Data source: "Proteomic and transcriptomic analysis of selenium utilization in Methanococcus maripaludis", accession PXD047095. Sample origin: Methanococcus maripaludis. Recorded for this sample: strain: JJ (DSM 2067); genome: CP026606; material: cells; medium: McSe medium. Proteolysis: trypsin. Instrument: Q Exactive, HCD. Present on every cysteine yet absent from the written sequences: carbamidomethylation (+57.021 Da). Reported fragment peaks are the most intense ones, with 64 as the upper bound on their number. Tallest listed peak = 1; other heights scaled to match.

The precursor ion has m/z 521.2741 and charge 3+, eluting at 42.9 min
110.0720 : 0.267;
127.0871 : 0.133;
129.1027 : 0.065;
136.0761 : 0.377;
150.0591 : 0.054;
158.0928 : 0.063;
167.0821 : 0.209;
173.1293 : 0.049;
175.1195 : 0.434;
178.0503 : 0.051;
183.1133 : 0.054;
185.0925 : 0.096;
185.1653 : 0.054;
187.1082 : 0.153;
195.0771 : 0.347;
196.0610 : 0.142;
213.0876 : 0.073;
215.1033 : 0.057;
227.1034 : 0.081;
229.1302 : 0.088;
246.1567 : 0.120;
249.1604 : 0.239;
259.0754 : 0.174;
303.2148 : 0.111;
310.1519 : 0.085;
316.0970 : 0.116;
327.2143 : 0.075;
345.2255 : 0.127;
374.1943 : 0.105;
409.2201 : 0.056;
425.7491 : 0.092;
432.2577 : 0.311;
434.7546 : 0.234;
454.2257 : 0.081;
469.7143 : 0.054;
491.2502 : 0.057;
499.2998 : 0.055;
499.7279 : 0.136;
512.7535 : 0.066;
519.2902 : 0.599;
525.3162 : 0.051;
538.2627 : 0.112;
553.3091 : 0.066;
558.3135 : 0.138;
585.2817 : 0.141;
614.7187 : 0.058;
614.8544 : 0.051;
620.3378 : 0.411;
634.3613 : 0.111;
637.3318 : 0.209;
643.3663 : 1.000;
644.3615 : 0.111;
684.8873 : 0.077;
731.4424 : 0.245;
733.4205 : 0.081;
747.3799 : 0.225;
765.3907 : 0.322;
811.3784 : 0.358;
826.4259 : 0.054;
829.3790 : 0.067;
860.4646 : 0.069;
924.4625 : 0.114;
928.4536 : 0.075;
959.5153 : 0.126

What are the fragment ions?
y_1-NH3 158.0928, y_1 175.1195, internal SV 187.1082, b_2-CH4SO 213.0876, internal PE 227.1034, y_2-NH3 229.1302, y_2 246.1567, b_2-H2O 259.0754, b_3-H2O 316.0970, y_3-H2O 327.2143, y_3 345.2255, y_4 432.2577, y_5 519.2902, y_10^2 558.3135, b_5-H2O 585.2817, y_11^2 614.8544, y_6 620.3378, y_12-H2O^2 634.3613, y_12^2 643.3663, y_7 733.4205, b_7-CH4SO 765.3907, b_7-H2O 811.3784, b_8-H2O 924.4625, y_9 959.5153

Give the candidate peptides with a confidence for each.
EM(+15.99)GLRPELTSSVAR
Reliability: 0.99

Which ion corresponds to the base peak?
That peak, m/z 643.3663, is y_12^2: the last 12 residues (GLRPELTSSVAR), charge 2+.